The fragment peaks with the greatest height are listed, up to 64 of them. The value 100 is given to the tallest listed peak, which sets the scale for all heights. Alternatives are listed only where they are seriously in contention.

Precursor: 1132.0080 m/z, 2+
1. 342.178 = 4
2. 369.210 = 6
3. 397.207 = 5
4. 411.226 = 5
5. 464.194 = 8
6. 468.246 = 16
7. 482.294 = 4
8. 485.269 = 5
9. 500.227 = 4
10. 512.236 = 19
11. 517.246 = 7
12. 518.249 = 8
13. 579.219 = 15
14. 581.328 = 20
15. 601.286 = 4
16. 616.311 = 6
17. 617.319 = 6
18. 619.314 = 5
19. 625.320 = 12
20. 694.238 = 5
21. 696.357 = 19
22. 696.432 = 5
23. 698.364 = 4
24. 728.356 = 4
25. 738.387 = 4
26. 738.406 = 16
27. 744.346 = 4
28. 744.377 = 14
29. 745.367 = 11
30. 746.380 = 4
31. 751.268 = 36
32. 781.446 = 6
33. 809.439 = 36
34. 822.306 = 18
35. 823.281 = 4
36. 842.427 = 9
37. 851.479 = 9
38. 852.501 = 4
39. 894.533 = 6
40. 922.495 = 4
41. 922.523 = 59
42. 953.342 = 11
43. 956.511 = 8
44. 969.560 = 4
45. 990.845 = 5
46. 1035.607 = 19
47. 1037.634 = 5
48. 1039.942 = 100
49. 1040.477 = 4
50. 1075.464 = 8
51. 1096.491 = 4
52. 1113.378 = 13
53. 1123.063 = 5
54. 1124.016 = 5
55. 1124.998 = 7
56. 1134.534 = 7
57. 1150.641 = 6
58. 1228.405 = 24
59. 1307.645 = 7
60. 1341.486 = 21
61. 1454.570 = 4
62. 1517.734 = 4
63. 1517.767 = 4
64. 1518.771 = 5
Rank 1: not identified
Precursor neutral mass: 2262.001 Da

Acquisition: Sampled organism(s): Adineta vaga. Conditions of this sample: material: whole animal soluble protein extract. The digest was prepared with trypsin. The measurements were made on timsTOF Pro.